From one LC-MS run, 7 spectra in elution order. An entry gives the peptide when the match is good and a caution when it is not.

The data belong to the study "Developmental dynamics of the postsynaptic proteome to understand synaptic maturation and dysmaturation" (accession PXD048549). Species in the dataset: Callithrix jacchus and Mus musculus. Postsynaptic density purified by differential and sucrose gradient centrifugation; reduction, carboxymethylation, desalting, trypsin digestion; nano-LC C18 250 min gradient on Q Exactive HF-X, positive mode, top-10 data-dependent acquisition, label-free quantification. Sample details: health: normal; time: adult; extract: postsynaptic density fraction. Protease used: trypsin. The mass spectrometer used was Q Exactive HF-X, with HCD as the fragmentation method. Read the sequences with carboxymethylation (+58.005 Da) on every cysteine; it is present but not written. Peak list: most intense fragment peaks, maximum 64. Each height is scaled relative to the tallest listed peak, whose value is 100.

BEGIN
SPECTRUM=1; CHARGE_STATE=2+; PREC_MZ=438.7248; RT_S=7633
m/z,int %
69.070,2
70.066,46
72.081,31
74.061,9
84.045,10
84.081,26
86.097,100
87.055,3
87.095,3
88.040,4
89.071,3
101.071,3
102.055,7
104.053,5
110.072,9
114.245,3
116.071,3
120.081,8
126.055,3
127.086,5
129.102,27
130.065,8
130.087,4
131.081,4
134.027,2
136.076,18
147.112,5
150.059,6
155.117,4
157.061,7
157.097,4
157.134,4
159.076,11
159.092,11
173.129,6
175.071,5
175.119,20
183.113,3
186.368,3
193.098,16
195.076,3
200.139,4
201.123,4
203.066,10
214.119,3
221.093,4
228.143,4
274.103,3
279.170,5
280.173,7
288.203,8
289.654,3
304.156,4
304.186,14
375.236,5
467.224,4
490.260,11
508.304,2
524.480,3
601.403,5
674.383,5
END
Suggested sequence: SDALDSLR (more likely than not)
Marked peaks:
imm(L/I) 86.097
imm(D) 88.040
a_2 175.071
y_1 175.119
b_2 203.066
b_3 274.103
y_2 288.203
y_3 375.236
y_4 490.260
y_6 674.383

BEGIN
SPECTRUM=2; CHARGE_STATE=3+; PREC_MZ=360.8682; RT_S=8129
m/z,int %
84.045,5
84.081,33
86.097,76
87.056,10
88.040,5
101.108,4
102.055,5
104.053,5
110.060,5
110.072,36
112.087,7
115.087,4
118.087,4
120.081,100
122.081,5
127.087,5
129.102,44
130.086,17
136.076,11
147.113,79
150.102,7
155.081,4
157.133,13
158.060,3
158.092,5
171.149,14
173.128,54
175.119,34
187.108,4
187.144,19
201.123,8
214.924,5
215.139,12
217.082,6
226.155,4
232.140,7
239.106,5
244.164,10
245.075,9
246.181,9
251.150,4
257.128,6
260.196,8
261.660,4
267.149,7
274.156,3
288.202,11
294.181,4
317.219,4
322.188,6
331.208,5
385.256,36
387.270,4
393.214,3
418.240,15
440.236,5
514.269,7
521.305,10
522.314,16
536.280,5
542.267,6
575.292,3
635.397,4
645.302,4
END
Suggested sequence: SLDEIHPIR at M+1 (almost certain)
Formula: C47H78N14O15
Share of listed intensity explained: 36%
Bond coverage: 6 of 8
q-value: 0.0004
Protein match: Regulating synaptic membrane exocytosis 1 (RIMS1, F7HGZ2)
Marked peaks:
imm(E-H2O) 84.045
imm(L/I) 86.097
imm(D) 88.040
imm(E) 102.055
imm(H) 110.072
imm(R-NH3) 112.087
y_1-NH3 158.092
a_2 173.128
y_1 175.119
b_2 201.123
y_4²⁺ 261.660
y_2 288.202
y_3 385.256
y_7²⁺ 440.236
y_4 522.314
y_5 635.397

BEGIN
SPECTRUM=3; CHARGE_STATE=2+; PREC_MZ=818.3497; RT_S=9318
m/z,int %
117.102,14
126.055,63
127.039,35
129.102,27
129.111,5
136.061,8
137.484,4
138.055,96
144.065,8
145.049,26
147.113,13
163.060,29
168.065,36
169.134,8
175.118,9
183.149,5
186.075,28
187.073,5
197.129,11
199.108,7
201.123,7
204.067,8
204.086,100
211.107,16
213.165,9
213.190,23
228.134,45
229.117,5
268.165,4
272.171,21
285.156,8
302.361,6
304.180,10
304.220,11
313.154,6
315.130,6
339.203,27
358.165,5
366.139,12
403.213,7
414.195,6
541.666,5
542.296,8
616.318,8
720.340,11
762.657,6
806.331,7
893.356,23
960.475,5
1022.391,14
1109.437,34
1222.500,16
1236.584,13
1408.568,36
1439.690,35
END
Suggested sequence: VQGELSESNCGAMPR (highly likely)
Formula: C64H106N20O26S2
Share of listed intensity explained: 25%
Bond coverage: 10 of 14
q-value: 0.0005
Marked peaks:
y_1 175.118
b_2-NH3 211.107
b_2 228.134
y_2 272.171
b_3 285.156
int QGE 315.130
y_3 403.213
b_4 414.195
y_7 806.331
y_8 893.356
y_9 1022.391
y_10 1109.437
y_11 1222.500
y_13 1408.568

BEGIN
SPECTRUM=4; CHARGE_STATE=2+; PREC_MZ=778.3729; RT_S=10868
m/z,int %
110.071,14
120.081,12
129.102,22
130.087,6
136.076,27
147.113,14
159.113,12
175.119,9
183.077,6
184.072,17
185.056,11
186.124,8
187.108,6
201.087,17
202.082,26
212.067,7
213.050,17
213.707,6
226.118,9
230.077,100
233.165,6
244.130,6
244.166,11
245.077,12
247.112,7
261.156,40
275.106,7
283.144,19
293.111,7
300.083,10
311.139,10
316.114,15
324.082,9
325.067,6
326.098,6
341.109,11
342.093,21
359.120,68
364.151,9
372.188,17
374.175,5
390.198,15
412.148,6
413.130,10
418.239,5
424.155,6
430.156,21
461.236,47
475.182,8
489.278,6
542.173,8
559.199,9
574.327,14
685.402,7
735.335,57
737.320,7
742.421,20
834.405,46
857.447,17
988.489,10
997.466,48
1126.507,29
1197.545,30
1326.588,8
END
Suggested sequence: FYEQMN[+0.9840]GPVAGVSR (more likely than not)
Marked peaks:
imm(F) 120.081
imm(Y) 136.076
y_1 175.119
a_2 283.144
b_2 311.139
y_4 418.239
y_5 489.278
y_7 685.402
y_8 742.421
y_9 857.447
y_10 988.489

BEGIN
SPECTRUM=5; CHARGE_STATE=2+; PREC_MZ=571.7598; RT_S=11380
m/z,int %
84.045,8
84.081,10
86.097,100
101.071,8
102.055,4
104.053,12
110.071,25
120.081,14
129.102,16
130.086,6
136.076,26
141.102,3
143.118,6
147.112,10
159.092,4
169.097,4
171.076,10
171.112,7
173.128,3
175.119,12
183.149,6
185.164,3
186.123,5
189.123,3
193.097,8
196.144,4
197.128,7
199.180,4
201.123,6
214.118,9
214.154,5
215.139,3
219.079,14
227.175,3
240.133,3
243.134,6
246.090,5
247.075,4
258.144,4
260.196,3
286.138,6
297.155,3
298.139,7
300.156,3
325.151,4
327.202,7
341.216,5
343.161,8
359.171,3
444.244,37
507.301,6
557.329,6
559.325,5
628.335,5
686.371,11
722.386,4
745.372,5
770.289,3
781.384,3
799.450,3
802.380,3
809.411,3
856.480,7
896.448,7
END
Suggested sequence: DMSSYAEALR (about even)
Marked peaks:
imm(E-H2O) 84.045
imm(L/I) 86.097
imm(E) 102.055
imm(M) 104.053
imm(Y) 136.076
y_1 175.119
a_2 219.079
b_2 247.075
y_5 559.325
y_6 722.386
y_7 809.411
y_8 896.448

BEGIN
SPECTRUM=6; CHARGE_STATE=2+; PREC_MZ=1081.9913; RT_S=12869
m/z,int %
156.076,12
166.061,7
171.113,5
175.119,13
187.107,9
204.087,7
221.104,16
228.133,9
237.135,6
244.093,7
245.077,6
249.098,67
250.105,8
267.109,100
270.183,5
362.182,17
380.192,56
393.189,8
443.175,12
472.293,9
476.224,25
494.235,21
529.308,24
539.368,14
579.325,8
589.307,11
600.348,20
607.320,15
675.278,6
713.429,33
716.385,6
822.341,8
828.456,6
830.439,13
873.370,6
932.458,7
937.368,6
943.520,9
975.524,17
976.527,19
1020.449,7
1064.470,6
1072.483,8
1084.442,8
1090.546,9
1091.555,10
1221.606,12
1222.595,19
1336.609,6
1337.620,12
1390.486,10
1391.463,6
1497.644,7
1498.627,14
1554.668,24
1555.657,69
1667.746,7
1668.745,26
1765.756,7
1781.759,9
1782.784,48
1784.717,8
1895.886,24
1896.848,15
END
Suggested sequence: EHINLGCDMDFDIAGPSIR at M+2 (almost certain)
Formula: C91H141N25O32S2
Share of listed intensity explained: 59%
Bond coverage: 15 of 18
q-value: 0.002
Protein match: Non-selective voltage-gated ion channel VDAC1 (VDAC1, A0A8I3W4L6)
Marked peaks:
int LG 171.113
y_1 175.119
int IN 228.133
b_2-H2O 249.098
b_2 267.109
b_3-H2O 362.182
b_3 380.192
y_4 472.293
b_4-H2O 476.224
b_4 494.235
y_5 529.308
a_5 579.325
b_5-H2O 589.307
y_6 600.348
b_5 607.320
y_7 713.429
y_8 828.456
y_9 975.524
y_9 M+1 976.527
parent-NH3²⁺ 1072.483
y_10 1090.546
y_10 M+1 1091.555
y_11 1221.606
y_12 1336.609
y_12 M+1 1337.620
y_13 1497.644
y_14 1554.668
y_15 1667.746
y_15 M+1 1668.745
y_16 1781.759

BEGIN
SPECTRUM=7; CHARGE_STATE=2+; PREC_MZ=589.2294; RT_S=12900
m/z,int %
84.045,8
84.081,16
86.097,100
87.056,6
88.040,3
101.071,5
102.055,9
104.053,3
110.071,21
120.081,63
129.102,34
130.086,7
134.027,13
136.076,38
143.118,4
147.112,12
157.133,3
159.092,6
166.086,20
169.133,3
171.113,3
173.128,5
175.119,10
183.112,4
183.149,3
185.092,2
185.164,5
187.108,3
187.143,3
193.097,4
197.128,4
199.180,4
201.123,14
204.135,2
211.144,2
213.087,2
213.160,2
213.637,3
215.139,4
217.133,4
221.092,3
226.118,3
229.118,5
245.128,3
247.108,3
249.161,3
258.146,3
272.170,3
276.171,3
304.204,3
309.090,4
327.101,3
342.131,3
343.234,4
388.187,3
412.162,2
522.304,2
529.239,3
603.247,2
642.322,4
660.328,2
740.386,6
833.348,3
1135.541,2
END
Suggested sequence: FPDEGGFTCF (more likely than not)
Marked peaks:
imm(E-H2O) 84.045
imm(D) 88.040
imm(E) 102.055
imm(F) 120.081
y_1 166.086
a_2 217.133
b_2 245.128
y_2-H2O 309.090
y_2 327.101
b_6 603.247
b_8-H2O 833.348